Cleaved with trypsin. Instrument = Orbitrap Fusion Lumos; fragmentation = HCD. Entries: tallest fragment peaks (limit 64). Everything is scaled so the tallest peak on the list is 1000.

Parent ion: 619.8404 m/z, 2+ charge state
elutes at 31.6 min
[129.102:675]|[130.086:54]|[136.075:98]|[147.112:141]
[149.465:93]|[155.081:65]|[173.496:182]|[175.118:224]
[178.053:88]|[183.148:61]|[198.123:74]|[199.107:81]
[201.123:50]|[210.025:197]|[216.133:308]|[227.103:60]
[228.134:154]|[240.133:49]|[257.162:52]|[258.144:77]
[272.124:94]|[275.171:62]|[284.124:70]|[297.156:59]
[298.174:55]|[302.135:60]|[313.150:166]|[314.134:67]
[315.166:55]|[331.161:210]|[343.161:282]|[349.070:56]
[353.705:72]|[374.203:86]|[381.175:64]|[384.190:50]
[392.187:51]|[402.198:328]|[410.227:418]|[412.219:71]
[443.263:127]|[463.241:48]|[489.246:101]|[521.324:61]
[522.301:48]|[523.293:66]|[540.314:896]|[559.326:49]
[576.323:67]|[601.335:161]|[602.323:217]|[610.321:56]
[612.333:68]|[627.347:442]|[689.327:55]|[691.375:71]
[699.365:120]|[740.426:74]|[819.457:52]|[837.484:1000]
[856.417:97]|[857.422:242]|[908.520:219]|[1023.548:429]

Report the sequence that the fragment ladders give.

Precursor neutral mass is 1237.666 Da (m/z 619.8404, charge state 2+).

The y ions, taken from the C-terminus, build up from water plus a proton (19.018):
y1 147.112: +128.094 = K
y2 275.171: +128.059 = Q
y4 443.263: +168.092 = possibly A + P (order not shown)
y5 540.314: +97.051 = P
y6 627.347: +87.033 = S
y7 740.426: +113.079 = L/I
y8 837.484: +97.058 = P
y9 908.520: +71.036 = A
y10 1023.548: +115.028 = D
Last y -> MH+ (whole peptide): 215.13 = possibly K + S (order not shown)

b ions read from the N-terminal end; the starting point is a proton (1.007):
b2 216.133: +215.126 = possibly K + S (order not shown)
b3 331.161: +115.028 = D
b4 402.198: +71.037 = A
b6 612.333: +210.135 = possibly L/I + P (order not shown)
b7 699.365: +87.032 = S

Reading, N- to C-terminus: [gap 215.126]DAPLSP[gap 168.092]QK (unresolved stretches are given as masses). Each L may be isoleucine.

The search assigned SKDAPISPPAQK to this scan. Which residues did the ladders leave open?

215.126 Da is SK, whose residues add up to 215.127.
168.092 Da is PA, whose residues add up to 168.090.
Its calculated mass is 1237.667 Da, and the precursor gives 1237.666.

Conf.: 99%
Assignments:
147.112: y1+
275.171: y2+
443.263: y4+
540.314: y5+
627.347: y6+
740.426: y7+
837.484: y8+
908.520: y9+
1023.548: y10+
576.323: y11++
216.133: b2+
331.161: b3+
402.198: b4+
612.333: b6+
699.365: b7+
129.102: y1-H2O+
130.086: y1-NH3+
257.162: y2-H2O+
258.144: y2-NH3+
523.293: y5-NH3+
610.321: y6-NH3+
198.123: b2-H2O+
199.107: b2-NH3+
313.150: b3-H2O+
314.134: b3-NH3+
384.190: b4-H2O+
374.203: a4+
201.123: int IS
284.124: int DAP
297.156: int PAQ
298.174: int PIS
315.166: int KDA
412.219: int KDAP